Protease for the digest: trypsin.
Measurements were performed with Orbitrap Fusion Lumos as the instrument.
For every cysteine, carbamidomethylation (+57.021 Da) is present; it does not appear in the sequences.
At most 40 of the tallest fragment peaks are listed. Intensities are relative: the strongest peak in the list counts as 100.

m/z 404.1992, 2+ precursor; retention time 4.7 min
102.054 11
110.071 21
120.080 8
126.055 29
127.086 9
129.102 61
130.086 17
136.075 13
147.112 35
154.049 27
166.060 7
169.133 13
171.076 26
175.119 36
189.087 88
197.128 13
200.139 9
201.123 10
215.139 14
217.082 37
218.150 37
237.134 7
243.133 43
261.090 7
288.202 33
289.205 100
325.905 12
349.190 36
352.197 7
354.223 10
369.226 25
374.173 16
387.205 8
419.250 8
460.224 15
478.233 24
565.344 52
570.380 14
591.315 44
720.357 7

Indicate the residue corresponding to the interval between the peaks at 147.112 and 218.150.
Delta = 71.038; match: alanine (A) (residue mass 71.037).

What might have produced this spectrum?
SEIEMAK (probable); SELEMAK (unlikely)

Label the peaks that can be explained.
* 147.11 = y1+
* 218.15 = y2+
* 349.19 = y3+
* 478.23 = y4+
* 591.32 = y5+
* 720.36 = y6+
* 217.08 = b2+
* 129.10 = y1-H2O+
* 130.09 = y1-NH3+
* 200.14 = y2-H2O+
* 201.12 = y2-NH3+
* 460.22 = y4-H2O+
* 189.09 = a2+
* 374.17 = int. IEM
* 102.05 = immonium E